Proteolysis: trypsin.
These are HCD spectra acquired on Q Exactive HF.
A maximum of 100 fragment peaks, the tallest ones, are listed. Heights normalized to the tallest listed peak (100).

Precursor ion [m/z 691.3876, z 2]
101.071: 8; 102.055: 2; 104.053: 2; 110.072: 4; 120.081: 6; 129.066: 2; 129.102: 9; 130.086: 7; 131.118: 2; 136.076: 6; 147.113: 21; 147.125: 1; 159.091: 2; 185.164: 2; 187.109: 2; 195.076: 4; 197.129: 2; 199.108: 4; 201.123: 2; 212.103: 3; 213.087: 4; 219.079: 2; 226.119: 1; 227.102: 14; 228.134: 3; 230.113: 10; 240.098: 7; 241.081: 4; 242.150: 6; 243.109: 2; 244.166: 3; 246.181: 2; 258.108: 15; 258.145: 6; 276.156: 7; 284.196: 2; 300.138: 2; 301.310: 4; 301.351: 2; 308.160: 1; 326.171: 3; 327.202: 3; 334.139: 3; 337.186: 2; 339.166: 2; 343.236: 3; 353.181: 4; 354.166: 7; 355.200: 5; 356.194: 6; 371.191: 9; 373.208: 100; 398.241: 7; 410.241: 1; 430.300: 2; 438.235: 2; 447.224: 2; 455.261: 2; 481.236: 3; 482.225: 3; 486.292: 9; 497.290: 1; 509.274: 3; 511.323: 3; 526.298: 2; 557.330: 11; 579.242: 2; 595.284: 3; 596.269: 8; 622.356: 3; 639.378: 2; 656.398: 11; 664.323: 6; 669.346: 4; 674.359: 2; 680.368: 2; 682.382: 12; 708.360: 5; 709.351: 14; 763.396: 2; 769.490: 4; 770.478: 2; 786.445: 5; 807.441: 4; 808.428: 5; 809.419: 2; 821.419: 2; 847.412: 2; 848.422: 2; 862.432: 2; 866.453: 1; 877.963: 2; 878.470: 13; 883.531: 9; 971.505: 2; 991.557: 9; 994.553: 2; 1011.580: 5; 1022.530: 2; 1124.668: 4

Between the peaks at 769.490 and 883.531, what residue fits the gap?
The step is 114.041; asparagine (N) has residue mass 114.043 and matches it.

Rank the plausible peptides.
  QELQNLVAIPEK	high

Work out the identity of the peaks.
101.071 -> a_1 | 102.055 -> Imm-E | 129.102 -> y_1-H2O | 130.086 -> y_1-NH3 | 147.113 -> y_1 | 199.108 -> int. PE-CO | 227.102 -> int. PE | 228.134 -> int. NL | 230.113 -> a_2 | 240.098 -> b_2-H2O | 241.081 -> b_2-NH3 | 242.150 -> int. LQ | 243.109 -> int. QN | 258.108 -> b_2 | 258.145 -> y_2-H2O | 276.156 -> y_2 | 284.196 -> int. LVA | 327.202 -> int. NLV | 353.181 -> b_3-H2O | 354.166 -> b_3-NH3 | 355.200 -> y_3-H2O | 356.194 -> int. LQN | 371.191 -> b_3 | 373.208 -> y_3 | 398.241 -> int. NLVA | 455.261 -> int. QNLV | 481.236 -> b_4-H2O | 482.225 -> b_4-NH3 | 486.292 -> y_4 | 497.290 -> y_9-H2O(2+) | 557.330 -> y_5 | 595.284 -> b_5-H2O | 596.269 -> b_5-NH3 | 639.378 -> y_6-NH3 | 656.398 -> y_6 | 682.382 -> precursor-H2O(2+) | 709.351 -> b_6-NH3 | 769.490 -> y_7 | 807.441 -> b_7-H2O | 878.470 -> b_8-H2O | 883.531 -> y_8 | 991.557 -> b_9-H2O | 994.553 -> y_9-NH3 | 1011.580 -> y_9 | 1124.668 -> y_10

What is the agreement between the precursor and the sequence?
The m/z should be 691.3879 in theory, so the error is -0.5 ppm.

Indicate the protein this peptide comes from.
bMERB domain-containing protein 1 (Bmerb1, Q8R1Y2), residues 91 to 102.

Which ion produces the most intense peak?
At m/z 373.208: y_3, corresponding to the last 3 residues (PEK), charge 1+.

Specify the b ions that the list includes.
b2 and b3.